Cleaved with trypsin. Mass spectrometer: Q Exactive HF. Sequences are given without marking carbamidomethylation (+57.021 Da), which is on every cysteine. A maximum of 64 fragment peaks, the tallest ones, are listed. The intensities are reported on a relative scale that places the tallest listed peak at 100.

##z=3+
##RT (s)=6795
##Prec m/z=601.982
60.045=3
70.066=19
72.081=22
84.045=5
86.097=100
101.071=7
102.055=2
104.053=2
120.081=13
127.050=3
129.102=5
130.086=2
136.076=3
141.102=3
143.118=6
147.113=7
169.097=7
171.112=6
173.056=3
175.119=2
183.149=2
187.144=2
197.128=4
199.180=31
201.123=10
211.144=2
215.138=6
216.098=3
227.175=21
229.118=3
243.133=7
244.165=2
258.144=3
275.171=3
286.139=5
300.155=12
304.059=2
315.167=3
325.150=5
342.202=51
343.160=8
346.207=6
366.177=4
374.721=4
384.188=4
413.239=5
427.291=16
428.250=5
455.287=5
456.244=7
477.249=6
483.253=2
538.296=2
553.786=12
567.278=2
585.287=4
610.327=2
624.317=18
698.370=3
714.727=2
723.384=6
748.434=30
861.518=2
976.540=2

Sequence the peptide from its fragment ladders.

The precursor sits at m/z 601.982 with charge 3+, so the neutral mass is 1802.924 Da.

y fragments, read from the C-terminus, starting with one water and one proton (19.018):
y1 147.113: +128.095 = K
y2 275.171: +128.058 = Q
y3 346.207: +71.036 = A
y4 477.249: +131.042 = M
y5 624.317: +147.068 = F
y6 723.384: +99.067 = V
Last y ion to whole peptide (MH+): 1080.55 = a gap (residues unknown)

b series from the N-terminal end, starting value H+ (1.007):
b2 173.056: +172.049 = maybe D + G; order not shown
b3 286.139: +113.083 = L/I
b4 343.160: +57.021 = G
b5 456.244: +113.084 = L/I
b6 585.287: +129.043 = E
b7 698.370: +113.083 = L/I

Across the two ladders, b 698.370 to the complement of y 723.384: 383.18 = a gap (residues unknown)

From these steps alone: [172.049]LGLEL[383.18]VFMAQK. Read L as L or I.

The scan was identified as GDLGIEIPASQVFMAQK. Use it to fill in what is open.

GD weighs 172.048, for the gap of 172.049.
PASQ weighs 383.180, for the gap of 383.18.
Whole peptide: calculated 1802.924 Da, measured 1802.924.

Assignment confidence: very strong, 99%
Interpreted peaks: 60.05 (immonium S), 70.07 (immonium P), 72.08 (immonium V), 84.05 (immonium E-H2O), 86.10 (immonium L/I), 101.07 (immonium Q), 102.06 (immonium E), 104.05 (immonium M), 120.08 (immonium F), 129.10 (y1-H2O), 130.09 (y1-NH3), 141.10 (int(PA-CO)), 143.12 (int(LG-CO)), 147.11 (y1), 169.10 (int(PA)), 171.11 (int(LG)), 173.06 (b2), 183.15 (int(IP-CO)), 201.12 (int(DL-CO)), 211.14 (int(IP)), 215.14 (int(IE-CO)), 216.10 (int(SQ)), 229.12 (int(DL)), 243.13 (int(IE)), 258.14 (a3), 275.17 (y2), 286.14 (b3), 300.16 (int(GIE)), 315.17 (a4), 325.15 (b4-H2O), 343.16 (b4), 346.21 (y3), 384.19 (int(PASQ)), 413.24 (int(LGIE)), 428.25 (a5), 456.24 (b5), 477.25 (y4), 483.25 (int(PASQV)), 553.79 (y10(2+)), 567.28 (b6-H2O), 585.29 (b6), 610.33 (y11(2+)), 624.32 (y5), 698.37 (b7), 723.38 (y6)